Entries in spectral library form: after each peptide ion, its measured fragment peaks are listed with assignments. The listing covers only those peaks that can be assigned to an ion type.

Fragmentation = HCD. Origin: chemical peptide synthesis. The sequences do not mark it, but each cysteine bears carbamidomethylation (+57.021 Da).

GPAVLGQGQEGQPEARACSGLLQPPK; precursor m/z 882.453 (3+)
127.086	29	a2
155.081	39	b2
226.119	157	b3
244.164	25	y2
297.192	248	a4
325.186	237	b4
339.204	98	int LQP
341.218	298	y3
410.275	175	a5
438.271	269	b5
467.299	26	a6
495.293	66	b6
605.336	49	b7-H2O
606.328	43	b7-NH3
623.354	70	b7
649.355	50	y12++
762.403	302	y14++
854.940	137	y16++
876.450	211	prec-H2O+++
919.466	134	y17++
937.476	32	b10
983.497	96	y18++
1012.005	458	y19++
1067.525	54	y20-NH3++
1076.037	222	y20++
1096.038	66	y21-NH3++
1104.547	999	y21++
1122.556	80	b12
1152.567	49	y22-NH3++
1153.081	130	b23++
1161.092	697	y22++
1210.617	62	y23++
1246.130	76	y24++
Estimated probability: 0.99

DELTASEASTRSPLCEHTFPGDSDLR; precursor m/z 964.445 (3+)
175.118	181	y1
217.081	163	a2
245.076	394	b2
288.202	999	y2
358.159	194	b3
441.197	151	b4-H2O
459.208	191	b4
512.234	171	b5-H2O
759.363	439	y7
883.084	144	y24+++
906.428	362	y8
926.103	137	y25+++
942.929	247	b17++
958.436	898	prec-H2O+++
993.449	184	b18++
993.946	353	b18++ isotope
1007.479	367	y9
1037.980	194	y18++
1058.469	166	b19-NH3++
1066.981	191	b19++
1067.479	289	b19++ isotope
1073.505	154	y19++
1073.998	302	y19++ isotope
1129.523	140	y20-NH3++
1138.015	183	y20++
1181.538	508	y21++
1201.541	139	b22++
1217.055	341	y22++
1267.578	442	y23++
1293.557	147	b24-H2O++
1302.557	426	b24++
Estimated probability: 0.99